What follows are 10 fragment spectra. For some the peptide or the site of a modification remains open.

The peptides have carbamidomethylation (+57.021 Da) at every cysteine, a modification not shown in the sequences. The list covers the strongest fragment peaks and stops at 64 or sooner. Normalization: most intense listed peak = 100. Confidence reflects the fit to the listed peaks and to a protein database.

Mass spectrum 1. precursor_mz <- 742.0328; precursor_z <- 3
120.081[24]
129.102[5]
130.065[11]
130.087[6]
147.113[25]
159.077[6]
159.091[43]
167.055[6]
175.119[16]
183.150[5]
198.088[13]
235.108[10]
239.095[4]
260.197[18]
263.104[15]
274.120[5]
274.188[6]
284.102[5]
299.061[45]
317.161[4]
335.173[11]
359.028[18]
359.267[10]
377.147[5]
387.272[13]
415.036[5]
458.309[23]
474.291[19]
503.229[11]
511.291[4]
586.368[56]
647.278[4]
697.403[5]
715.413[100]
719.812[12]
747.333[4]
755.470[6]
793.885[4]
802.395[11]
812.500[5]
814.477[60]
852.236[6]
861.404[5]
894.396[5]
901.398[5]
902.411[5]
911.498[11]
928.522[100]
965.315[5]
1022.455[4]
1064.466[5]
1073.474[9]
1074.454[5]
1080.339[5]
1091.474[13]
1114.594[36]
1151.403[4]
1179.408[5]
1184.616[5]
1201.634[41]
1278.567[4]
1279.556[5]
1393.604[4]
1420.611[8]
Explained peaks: 175.119 = y1 +R; 274.188 = y2 +V; 387.272 = y3 +L; 458.309 = y4 +A; 586.368 = y5 +Q; 715.413 = y6 +E; 814.477 = y7 +V; 928.522 = y8 +N; 1114.594 = y9 +W; 1201.634 = y10 +S; 159.077 = b2 +GT; 894.396 = b10; 1022.455 = b11 +Q; 697.403 = y6-18; 911.498 = y8-17; 1184.616 = y10-17; 198.088 = b3-18; 503.229 = b6-18; 647.278 = b8-18; 1091.474 = b12-18; 274.120 = int(SW); 120.081 = imm(F); 159.091 = imm(W)
Proposed peptide: GTGFGTGSTQQSWNVEQALVR via the M+1 peak
Estimated confidence: 99%
Bond coverage: 12 of 20 | Order not shown by the fragments: G1-T2, G3-Q10

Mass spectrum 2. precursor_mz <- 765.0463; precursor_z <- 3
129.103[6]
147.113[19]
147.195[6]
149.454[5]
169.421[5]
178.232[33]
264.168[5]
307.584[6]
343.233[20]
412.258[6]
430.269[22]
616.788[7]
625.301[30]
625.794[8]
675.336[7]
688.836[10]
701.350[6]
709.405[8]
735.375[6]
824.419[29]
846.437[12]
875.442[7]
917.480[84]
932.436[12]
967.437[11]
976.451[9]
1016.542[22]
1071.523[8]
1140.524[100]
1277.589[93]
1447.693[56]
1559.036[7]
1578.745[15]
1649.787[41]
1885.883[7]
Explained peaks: 147.113 = y1 +K; 343.233 = y3 +PV; 430.269 = y4 +S; 846.437 = y8; 917.480 = y9 +A; 1016.542 = y10 +V; 709.405 = b6; 824.419 = b7 +N[+0.9840]; 1140.524 = b10 +SND; 1277.589 = b11 +H; 688.836 = b12^2 +V; 1447.693 = b13 +A; 1578.745 = b14 +M; 1649.787 = b15 +A; 932.436 = b17^2 +VD; 129.103 = y1-18; 412.258 = y4-18; 967.437 = b18-17^2
Proposed peptide: RPLNEVN[+0.9840]SNDHVAMAVDSPVK
Estimated confidence: 85%
Other contenders: RPLN[+0.9840]EVNSNDHVAMAVDSPVK (prob. 5%)
Localization is not certain.
Bond coverage: 11 of 20 | Protein's organism: Trichoplusia ni | Order not shown by the fragments: R1-V6, S8-D10, V16-D17, P19-V20

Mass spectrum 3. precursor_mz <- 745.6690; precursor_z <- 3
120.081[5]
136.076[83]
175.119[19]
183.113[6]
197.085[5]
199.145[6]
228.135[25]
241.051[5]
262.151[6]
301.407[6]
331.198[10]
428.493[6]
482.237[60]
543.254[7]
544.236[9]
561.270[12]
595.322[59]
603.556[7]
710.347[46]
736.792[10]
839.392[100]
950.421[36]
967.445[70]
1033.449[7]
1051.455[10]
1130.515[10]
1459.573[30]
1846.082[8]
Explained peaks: 175.119 = y1 +R; 262.151 = y2 +S; 482.237 = y4 +GY; 595.322 = y5 +L; 710.347 = y6 +D; 839.392 = y7 +E; 967.445 = y8 +Q; 1130.515 = y9 +Y; 228.135 = b2 +LN; 561.270 = b5 +FAD; 1033.449 = b9; 950.421 = y8-17; 543.254 = b5-18; 544.236 = b5-17; 120.081 = imm(F); 136.076 = imm(Y)
Proposed peptide: LNFADIEDDAYQEDLGYSR via the M+1 peak
Estimated confidence: 99%
Bond coverage: 11 of 18 | Order not shown by the fragments: L1-N2, F3-D5, I6-D9, G16-Y17

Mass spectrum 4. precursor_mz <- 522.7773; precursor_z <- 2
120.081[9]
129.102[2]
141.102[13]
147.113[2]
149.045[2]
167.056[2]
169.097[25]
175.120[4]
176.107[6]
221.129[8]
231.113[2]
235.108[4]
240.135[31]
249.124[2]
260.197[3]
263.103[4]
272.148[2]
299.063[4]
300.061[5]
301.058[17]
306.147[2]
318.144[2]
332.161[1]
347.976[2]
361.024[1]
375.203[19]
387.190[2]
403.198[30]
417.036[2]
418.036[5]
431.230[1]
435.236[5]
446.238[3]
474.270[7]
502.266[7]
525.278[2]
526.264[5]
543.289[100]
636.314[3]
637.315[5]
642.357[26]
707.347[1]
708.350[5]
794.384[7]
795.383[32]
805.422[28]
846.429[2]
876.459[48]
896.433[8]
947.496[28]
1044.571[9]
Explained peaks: 175.120 = y1 +R; 446.238 = y4 +PSS; 543.289 = y5 +P; 272.148 = y5^2; 642.357 = y6 +V; 805.422 = y7 +Y; 876.459 = y8 +A; 947.496 = y9 +A; 169.097 = b2 +PA; 240.135 = b3 +A; 403.198 = b4 +Y; 502.266 = b5 +V; 332.161 = y3-17; 525.278 = y5-18; 526.264 = y5-17; 141.102 = a2; 375.203 = a4; 474.270 = a5; 235.108 = int(AY); 306.147 = int(AAY); 431.230 = int(AYVP)
Proposed peptide: PAAYVPPSSR
Estimated confidence: 99%
Bond coverage: 7 of 9 | Order not shown by the fragments: P7-S9

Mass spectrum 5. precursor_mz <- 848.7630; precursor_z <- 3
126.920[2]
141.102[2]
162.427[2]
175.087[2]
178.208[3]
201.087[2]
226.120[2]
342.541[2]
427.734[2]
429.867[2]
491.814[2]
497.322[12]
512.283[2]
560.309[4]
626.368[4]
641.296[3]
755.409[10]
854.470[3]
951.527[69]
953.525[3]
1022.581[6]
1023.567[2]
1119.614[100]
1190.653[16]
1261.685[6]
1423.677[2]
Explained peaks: no assignments
Proposed peptide: no confident match

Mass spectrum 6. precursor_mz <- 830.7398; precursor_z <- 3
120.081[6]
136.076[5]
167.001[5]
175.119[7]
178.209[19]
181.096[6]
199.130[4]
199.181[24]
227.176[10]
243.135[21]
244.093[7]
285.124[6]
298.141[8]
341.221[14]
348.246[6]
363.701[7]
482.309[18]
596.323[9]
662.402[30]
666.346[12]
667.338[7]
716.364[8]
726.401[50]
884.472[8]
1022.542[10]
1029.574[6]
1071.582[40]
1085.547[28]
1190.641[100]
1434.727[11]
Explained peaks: 175.119 = y1 +R; 482.309 = y4 +PPL; 726.401 = y6 +PM[+15.9949]; 363.701 = y6^2; 884.472 = y8 +SA; 1085.547 = y11 +GGS; 243.135 = b2 +LE; 662.402 = y6-64; 120.081 = imm(F)
Proposed peptide: LEFQSLVEESGGGAGGSSAPM[+15.9949]PPLR via the M+1 peak
Estimated confidence: 85%
Bond coverage: 6 of 24 | Protein's organism: Trichoplusia ni | Order not shown by the fragments: L1-E2, F3-A14, G15-S17, S18-A19, P20-M21, P22-L24

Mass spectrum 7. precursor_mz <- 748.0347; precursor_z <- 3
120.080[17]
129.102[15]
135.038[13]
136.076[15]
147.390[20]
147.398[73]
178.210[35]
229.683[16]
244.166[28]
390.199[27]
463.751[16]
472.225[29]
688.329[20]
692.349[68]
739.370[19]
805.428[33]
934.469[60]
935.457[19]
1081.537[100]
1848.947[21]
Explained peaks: 692.349 = y6; 805.428 = y7 +I; 934.469 = y8 +E; 1081.537 = y9 +F; 688.329 = b7; 129.102 = y1-18; 472.225 = b10-18^2; 390.199 = int(FEI); 120.080 = imm(F)
Proposed peptide: KNTASADTATAQFEITESVEK via the M+1 peak
Estimated confidence: 90%
Bond coverage: 5 of 20 | Order not shown by the fragments: K1-D7, T8-Q12, T16-K21

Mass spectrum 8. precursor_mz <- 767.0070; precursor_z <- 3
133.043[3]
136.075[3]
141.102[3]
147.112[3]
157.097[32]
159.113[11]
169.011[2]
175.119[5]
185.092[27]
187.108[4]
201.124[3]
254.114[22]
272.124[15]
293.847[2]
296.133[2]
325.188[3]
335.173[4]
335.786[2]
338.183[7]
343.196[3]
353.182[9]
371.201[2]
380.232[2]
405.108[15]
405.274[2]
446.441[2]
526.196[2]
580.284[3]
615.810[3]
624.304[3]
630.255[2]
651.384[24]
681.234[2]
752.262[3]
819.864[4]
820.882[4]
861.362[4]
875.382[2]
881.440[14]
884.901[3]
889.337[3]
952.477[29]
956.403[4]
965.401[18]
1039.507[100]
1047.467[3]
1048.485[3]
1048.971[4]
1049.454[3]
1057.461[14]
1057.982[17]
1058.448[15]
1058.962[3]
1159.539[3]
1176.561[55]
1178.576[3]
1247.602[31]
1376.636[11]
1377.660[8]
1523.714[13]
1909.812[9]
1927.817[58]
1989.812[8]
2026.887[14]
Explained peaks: 175.119 = y1 +R; 338.183 = y2 +Y; 651.384 = y5 +SII; 881.440 = y7 +DD; 952.477 = y8 +A; 1039.507 = y9 +S; 1176.561 = y10 +H; 1247.602 = y11 +A; 624.304 = y11^2; 1376.636 = y12 +E; 1523.714 = y13 +F; 1927.817 = y16 +CED; 2026.887 = y17 +V; 1057.461 = y18^2 +S; 185.092 = b2 +SP; 272.124 = b3 +S; 630.255 = b11^2; 1159.539 = y10-17; 875.382 = y15-18^2; 1909.812 = y16-18; 254.114 = b3-18; 353.182 = b4-18; 157.097 = a2; 159.113 = int(SV-28); 187.108 = int(SV); 201.124 = int(SI); 296.133 = int(AHS); 405.108 = int(CED); 133.043 = imm(C(cam)); 136.075 = imm(Y)
Proposed peptide: SPSVCEDFEAHSADDSIIYR via the M+1 peak
Estimated confidence: 99%
Bond coverage: 13 of 19 | Order not shown by the fragments: S1-P2, C5-D7, S16-I18

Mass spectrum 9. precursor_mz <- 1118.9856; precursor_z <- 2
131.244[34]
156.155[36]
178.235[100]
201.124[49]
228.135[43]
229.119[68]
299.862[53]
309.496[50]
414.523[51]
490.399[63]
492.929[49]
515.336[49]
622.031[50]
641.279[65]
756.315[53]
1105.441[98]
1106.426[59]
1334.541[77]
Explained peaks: 641.279 = y5; 1105.441 = y9; 1334.541 = y11 +TQ; 229.119 = b2 +DL; 201.124 = a2
Proposed peptide: DLINAM[+15.9949]DLTQAYDDTYDDK via the M+1 peak
Estimated confidence: 90%
Bond coverage: 4 of 18 | Order not shown by the fragments: D1-L2, I3-L8, T9-Q10, A11-D14, T15-K19

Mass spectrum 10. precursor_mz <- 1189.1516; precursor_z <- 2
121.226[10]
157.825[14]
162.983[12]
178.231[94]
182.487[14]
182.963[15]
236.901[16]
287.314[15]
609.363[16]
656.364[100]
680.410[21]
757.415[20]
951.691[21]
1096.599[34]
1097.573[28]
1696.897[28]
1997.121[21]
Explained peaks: 656.364 = y6; 757.415 = y7 +T; 1096.599 = y10 +PEI; 1696.897 = y15; 680.410 = b7; 609.363 = int(PIVEAV)
Proposed peptide: APIVEAVLEETKPEITPPESVK via the M+1 peak
Estimated confidence: 60%

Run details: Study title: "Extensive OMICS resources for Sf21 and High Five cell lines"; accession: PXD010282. The study covers Spodoptera frugiperda and Trichoplusia ni. Protease: trypsin. The software merged each recognised isotope cluster into one peak at charge 1.